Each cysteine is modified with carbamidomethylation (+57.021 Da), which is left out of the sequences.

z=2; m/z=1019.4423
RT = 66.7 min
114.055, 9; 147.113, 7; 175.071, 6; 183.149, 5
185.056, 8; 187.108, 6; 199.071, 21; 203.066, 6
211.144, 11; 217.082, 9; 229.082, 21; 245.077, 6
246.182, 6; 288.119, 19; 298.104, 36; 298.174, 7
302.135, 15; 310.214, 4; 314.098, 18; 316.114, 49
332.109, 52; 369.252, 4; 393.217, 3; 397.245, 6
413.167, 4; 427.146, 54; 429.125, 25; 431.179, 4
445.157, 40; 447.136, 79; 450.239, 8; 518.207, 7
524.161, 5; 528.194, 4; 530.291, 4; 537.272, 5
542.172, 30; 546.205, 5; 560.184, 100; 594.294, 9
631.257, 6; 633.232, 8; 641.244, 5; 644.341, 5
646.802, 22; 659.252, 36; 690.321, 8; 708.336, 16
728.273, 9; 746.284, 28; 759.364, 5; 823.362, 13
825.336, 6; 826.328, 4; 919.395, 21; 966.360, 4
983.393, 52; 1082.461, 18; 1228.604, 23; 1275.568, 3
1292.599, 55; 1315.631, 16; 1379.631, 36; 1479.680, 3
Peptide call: [Acetyl]-ADSEDVSPLVCDNGSGM[Oxidation]VK
Reliability: 99%
Other possibilities: n/a
Mods: acetylation on the N-terminus and oxidation on M17
Mass error: +1.6 ppm
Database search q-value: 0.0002
Precursor neutral mass: 2036.870 Da
Assignments: 114.055 is b(1)+; 147.113 is y(1)+; 175.071 is int(DS-CO); 183.149 is int(PL-CO); 185.056 is int(DS-H2O); 187.108 is int(VS); 199.071 is int(SE-H2O); 203.066 is int(DS); 211.144 is int(PL); 217.082 is int(SE); 229.082 is b(2)+; 245.077 is int(ED); 246.182 is y(2)+; 288.119 is a(3)+; 298.104 is b(3)-H2O+; 298.174 is int(SPL); 302.135 is int(DVS); 310.214 is int(PLV); 314.098 is int(DSE-H2O); 316.114 is b(3)+; 332.109 is int(DSE); 393.217 is y(3)+; 397.245 is int(VSPL); 427.146 is b(4)-H2O+; 431.179 is int(SEDV); 445.157 is b(4)+; 447.136 is int(DSED); 450.239 is y(4)+; 530.291 is y(6)-CH4SO+; 537.272 is y(5)+; 542.172 is b(5)-H2O+; 560.184 is b(5)+; 594.294 is y(6)+; 631.257 is a(6)+; 641.244 is b(6)-H2O+; 644.341 is y(7)-CH4SO+; 646.802 is y(12)++; 659.252 is b(6)+; 690.321 is y(13)++; 708.336 is y(7)+; 728.273 is b(7)-H2O+; 746.284 is b(7)+; 759.364 is y(8)-CH4SO+; 823.362 is y(8)+; 919.395 is y(9)-CH4SO+; 966.360 is y(9)-NH3+; 983.393 is y(9)+; 1082.461 is y(10)+; 1228.604 is y(12)-CH4SO+; 1275.568 is y(12)-NH3+; 1292.599 is y(12)+; 1315.631 is y(13)-CH4SO+; 1379.631 is y(13)+

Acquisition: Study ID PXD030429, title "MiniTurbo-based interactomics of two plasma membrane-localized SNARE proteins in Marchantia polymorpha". Sample origin: Marchantia polymorpha. Protein cleavage by trypsin. Data were collected with HCD fragmentation on Q Exactive.